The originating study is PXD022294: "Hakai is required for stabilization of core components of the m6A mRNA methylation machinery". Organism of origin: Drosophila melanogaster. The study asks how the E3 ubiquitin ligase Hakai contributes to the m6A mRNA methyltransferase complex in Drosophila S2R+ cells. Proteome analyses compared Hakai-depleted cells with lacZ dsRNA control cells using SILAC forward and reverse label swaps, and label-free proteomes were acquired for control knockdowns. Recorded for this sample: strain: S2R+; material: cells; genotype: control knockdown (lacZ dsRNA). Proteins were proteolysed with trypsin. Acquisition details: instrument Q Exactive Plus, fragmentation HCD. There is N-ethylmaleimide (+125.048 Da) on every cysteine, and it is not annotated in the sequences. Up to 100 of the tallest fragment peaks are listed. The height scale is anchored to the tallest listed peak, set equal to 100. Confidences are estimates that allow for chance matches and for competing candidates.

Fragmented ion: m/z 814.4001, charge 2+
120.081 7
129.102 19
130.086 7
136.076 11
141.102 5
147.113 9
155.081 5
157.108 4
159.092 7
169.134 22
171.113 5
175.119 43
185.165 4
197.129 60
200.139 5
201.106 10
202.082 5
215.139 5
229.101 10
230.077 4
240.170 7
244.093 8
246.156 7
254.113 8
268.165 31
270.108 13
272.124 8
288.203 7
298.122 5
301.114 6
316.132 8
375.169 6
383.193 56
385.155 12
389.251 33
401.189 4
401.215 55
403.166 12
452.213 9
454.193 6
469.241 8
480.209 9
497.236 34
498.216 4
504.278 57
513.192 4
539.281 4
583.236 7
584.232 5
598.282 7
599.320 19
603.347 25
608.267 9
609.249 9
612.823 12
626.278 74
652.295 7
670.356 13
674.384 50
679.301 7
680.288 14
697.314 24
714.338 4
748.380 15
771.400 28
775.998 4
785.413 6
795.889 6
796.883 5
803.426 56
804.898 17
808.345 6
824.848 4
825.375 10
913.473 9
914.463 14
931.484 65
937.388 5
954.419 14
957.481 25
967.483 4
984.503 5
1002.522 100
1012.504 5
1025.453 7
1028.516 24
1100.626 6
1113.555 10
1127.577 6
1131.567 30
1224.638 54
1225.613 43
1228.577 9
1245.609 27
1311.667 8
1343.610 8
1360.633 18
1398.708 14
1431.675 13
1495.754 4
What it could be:
#1 [+26.0157]-LGADNEAQEAVDTLR (confidence 60%)
Precursor neutral mass: 1626.786 Da
Peak assignments: 157.108 y1-H2O, 169.134 a2, 171.113 internal AV, 175.119 y1, 197.129 b2, 202.082 internal DN-CO, 215.139 internal TL, 230.077 internal DN, 240.170 a3, 244.093 internal NE, 268.165 b3, 288.203 y2, 301.114 internal ADN, 383.193 b4, 389.251 y3, 469.241 a5, 480.209 b5-NH3, 497.236 b5, 504.278 y4, 598.282 a6, 603.347 y5, 608.267 b6-H2O, 609.249 b6-NH3, 626.278 b6, 674.384 y6, 679.301 b7-H2O, 680.288 b7-NH3, 697.314 b7, 785.413 y7-H2O, 803.426 y7, 808.345 b8-NH3, 825.375 b8, 913.473 y8-H2O, 914.463 y8-NH3, 931.484 y8, 937.388 b9-NH3, 954.419 b9, 984.503 y9-H2O, 1002.522 y9, 1025.453 b10, 1113.555 y10-H2O, 1131.567 y10, 1228.577 y11-NH3, 1245.609 y11, 1343.610 y12-NH3, 1360.633 y12, 1431.675 y13